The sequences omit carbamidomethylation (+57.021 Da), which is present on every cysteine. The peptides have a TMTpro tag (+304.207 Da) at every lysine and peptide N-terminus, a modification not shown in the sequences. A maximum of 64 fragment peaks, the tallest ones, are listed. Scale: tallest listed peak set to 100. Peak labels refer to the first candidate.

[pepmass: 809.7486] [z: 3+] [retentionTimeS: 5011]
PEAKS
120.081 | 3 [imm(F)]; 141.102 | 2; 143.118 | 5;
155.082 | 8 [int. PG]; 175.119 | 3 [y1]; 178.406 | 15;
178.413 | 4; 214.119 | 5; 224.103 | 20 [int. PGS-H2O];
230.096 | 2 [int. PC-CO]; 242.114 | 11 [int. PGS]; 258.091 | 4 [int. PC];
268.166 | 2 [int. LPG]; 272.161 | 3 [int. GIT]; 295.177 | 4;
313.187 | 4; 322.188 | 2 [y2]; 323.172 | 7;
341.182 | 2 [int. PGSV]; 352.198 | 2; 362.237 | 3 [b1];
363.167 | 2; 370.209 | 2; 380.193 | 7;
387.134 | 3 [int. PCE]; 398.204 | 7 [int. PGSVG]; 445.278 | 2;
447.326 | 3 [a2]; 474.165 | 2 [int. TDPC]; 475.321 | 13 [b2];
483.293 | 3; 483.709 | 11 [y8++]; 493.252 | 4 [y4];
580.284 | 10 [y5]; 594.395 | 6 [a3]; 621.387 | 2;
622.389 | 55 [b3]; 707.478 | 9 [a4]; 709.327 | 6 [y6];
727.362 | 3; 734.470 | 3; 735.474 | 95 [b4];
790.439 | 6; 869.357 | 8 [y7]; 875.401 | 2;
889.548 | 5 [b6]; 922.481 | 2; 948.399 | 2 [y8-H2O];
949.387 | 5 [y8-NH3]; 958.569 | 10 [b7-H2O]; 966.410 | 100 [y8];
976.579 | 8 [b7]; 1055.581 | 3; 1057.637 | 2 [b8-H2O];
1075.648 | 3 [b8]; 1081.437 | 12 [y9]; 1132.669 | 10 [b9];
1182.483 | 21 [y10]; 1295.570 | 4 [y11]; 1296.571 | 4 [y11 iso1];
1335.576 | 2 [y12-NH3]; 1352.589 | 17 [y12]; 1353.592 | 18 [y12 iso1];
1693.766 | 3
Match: GLFLPGSVGITDPCESGNFR - 99%
Precursor mass error: +0.6 ppm; Share of listed intensity explained: 86%; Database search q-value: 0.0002; From protein: Interleukin enhancer-binding factor 2 (ILF2, Q12905); Position in protein: 278-297; Organism: Homo sapiens; Neutral mass: 2426.224 Da; Order not shown by the fragments: P5-G6, G17-N18

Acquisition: The origin of the sample is Homo sapiens. Sample conditions: strain: HCT116; material: cell lysate; extract: soluble fraction after 48-58 °C heat gradient; multiplexed treatments: water control, O-acetyl-ADP-ribose, ADP-ribose, nicotinamide, NAD, AMP (1 mM each). Proteins were digested with trypsin. Fragment spectra were generated by HCD and measured on Orbitrap Fusion Lumos.